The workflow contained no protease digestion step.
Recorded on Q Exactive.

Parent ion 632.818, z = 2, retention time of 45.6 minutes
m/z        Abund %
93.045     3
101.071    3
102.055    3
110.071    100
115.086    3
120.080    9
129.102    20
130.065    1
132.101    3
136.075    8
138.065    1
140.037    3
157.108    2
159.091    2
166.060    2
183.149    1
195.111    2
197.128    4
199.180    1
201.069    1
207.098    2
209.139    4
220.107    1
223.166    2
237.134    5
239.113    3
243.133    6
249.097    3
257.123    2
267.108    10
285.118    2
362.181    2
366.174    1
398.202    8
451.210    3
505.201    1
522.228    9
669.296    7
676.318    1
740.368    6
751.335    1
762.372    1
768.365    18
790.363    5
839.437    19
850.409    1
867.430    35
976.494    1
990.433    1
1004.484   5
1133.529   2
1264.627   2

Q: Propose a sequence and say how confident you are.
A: RYSDFVVHEI (very strong)

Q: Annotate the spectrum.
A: {"immonium E": 102.055, "immonium H": 110.071, "immonium F": 120.080, "y1": 132.101, "immonium Y": 136.075, "int VH-CO": 209.139, "int VH": 237.134, "int HE-CO": 239.113, "y2-H2O": 243.133, "int HE-H2O": 249.097, "int HE": 267.108, "int VHE": 366.174, "y3": 398.202, "b4-NH3": 505.201, "b4": 522.228, "b5": 669.296, "a6": 740.368, "b6-NH3": 751.335, "b6": 768.365, "a7": 839.437, "b7-NH3": 850.409, "b7": 867.430, "a8": 976.494, "b8": 1004.484, "b9": 1133.529, "precursor": 1264.627}